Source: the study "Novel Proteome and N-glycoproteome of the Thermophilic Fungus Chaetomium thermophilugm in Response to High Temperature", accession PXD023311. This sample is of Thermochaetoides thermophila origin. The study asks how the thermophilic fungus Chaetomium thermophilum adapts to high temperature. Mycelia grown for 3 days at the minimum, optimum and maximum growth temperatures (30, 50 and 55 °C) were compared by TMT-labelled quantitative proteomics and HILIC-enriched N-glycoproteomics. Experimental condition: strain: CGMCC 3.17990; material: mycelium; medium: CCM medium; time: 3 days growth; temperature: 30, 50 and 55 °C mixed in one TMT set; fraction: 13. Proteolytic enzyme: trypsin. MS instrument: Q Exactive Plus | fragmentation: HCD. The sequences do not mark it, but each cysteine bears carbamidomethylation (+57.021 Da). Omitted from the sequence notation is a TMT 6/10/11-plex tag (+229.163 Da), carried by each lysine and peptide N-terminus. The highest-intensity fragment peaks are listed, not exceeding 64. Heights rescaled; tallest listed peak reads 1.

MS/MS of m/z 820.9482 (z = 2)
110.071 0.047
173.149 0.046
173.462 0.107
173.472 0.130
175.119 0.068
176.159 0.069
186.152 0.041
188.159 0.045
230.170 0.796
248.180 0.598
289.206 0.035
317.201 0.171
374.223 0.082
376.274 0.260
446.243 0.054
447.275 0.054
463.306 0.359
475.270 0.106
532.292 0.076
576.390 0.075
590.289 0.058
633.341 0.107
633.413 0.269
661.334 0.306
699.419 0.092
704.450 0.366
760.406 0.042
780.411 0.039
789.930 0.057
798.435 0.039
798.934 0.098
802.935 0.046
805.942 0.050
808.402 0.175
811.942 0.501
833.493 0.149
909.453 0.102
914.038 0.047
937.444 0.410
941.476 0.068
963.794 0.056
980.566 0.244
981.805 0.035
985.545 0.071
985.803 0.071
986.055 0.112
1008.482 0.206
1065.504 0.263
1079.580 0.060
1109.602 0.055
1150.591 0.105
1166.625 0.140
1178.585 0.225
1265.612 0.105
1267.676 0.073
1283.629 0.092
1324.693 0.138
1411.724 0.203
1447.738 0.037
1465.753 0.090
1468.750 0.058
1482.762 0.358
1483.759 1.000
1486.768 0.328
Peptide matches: {"SGTGEFEAGISK": "firm, 99%"}
Modifications: only the fixed ones | Explained intensity: 58% | Bonds covered: 11 of 11 | Protein: Elongation factor 1-alpha (CTHT_0012210, G0S136) | Protein positions: 119-130 | Protein's organism: Chaetomium thermophilum | Cleavage: one end was not made by the enzyme | Residues whose order the peaks leave open: none
Explained peaks: intact tag at 230.170 | a1 at 289.206 | b1 at 317.201 | b2 at 374.223 | y1 at 376.274 | a3 at 447.275 | y2 at 463.306 | b3 at 475.270 | b4 at 532.292 | y3 at 576.390 | a5 at 633.341 | y4 at 633.413 | b5 at 661.334 | y5 at 704.450 | a6 at 780.411 | b6 at 808.402 | p-H2O++ at 811.942 | y6 at 833.493 | a7 at 909.453 | b7 at 937.444 | y7 at 980.566 | b8 at 1008.482 | b9 at 1065.504 | y8 at 1109.602 | a10 at 1150.591 | y9 at 1166.625 | b10 at 1178.585 | b11 at 1265.612 | y10 at 1267.676 | y11 at 1324.693